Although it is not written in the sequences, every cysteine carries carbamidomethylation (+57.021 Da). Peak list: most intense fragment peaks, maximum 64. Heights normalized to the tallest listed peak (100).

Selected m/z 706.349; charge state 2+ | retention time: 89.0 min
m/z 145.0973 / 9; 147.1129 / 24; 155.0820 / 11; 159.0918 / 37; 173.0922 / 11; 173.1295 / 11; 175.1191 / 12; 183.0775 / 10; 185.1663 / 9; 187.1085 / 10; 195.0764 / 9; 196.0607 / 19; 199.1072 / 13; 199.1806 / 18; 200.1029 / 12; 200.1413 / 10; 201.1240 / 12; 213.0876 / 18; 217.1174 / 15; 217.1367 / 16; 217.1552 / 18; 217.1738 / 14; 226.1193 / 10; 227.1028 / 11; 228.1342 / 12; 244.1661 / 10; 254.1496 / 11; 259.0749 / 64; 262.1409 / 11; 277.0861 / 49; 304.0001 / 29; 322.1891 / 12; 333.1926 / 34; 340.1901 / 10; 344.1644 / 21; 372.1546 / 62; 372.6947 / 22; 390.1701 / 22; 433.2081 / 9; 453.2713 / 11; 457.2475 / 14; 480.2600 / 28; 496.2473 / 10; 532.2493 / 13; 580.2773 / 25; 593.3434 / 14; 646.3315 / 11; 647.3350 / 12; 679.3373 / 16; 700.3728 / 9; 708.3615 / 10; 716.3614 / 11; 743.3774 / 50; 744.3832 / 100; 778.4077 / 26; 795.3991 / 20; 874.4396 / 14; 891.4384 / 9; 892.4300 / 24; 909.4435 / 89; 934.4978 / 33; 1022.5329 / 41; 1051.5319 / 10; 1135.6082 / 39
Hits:
  EM(+15.99)LINSDIFWK, probability 0.99
Elemental formula: C65H98N14O19S; Backbone bonds with an ion: 9 of 10; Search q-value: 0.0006; From protein: 2-hydroxyacyl-CoA lyase 2 (ILVBL, A6QQT9); Location: 379-389; Organism: Bos taurus; Measured neutral mass: 1410.683 Da; Order not shown by the fragments: E1-M2
Peak assignments: 147.1129 (y1), 333.1926 (y2), 480.2600 (y3), 593.3434 (y4), 708.3615 (y5), 795.3991 (y6), 909.4435 (y7), 1022.5329 (y8), 1135.6082 (y9), 277.0861 (b2), 390.1701 (b3), 891.4384 (y7-H2O), 892.4300 (y7-NH3), 213.0876 (b2-CH4SO), 259.0749 (b2-H2O), 372.1546 (b3-H2O), 200.1413 (internal IN-CO), 228.1342 (internal IN), 159.0918 (immonium W)

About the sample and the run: Taxon: Bos taurus. For digestion, trypsin was used. Precursors were fragmented using HCD; instrument: Q Exactive.